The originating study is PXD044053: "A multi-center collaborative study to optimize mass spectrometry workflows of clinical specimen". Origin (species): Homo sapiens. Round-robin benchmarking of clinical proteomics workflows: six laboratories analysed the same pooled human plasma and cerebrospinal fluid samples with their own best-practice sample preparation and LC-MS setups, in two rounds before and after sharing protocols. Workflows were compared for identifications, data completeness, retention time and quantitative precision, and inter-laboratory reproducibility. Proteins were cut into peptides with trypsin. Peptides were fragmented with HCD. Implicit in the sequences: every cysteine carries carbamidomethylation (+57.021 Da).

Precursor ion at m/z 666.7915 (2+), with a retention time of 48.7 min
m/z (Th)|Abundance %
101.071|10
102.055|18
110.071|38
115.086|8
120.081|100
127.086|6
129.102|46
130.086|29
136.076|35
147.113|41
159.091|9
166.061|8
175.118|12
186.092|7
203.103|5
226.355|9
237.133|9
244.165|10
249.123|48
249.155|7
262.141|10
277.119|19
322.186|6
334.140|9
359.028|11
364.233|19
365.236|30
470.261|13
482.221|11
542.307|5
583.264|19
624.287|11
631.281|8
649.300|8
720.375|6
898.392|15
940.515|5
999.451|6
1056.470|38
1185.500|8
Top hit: FEGTWETGYDK
How sure: 0.99
Molecular formula: C61H81N13O21 | Calculated monoisotopic mass: 1331.5670 Da | Error: +1.1 ppm | Matched intensity: 65% | Bonds covered: 8 of 10 | From protein: Adhesion G protein-coupled receptor L1 (ADGRL1, O94910) | Organism: Homo sapiens | Neutral mass: 1331.568 Da | Residues whose order the peaks leave open: W5-E6, G8-Y9
Fragment annotation:
mz,ion
147.113,y1 +K
262.141,y2 +D
482.221,y4 +GY
583.264,y5 +T
898.392,y7 +WE
999.451,y8 +T
1056.470,y9 +G
1185.500,y10 +E
277.119,b2 +FE
334.140,b3 +G
129.102,y1-H2O
130.086,y1-NH3
249.123,a2
102.055,immonium E
120.081,immonium F
136.076,immonium Y
159.091,immonium W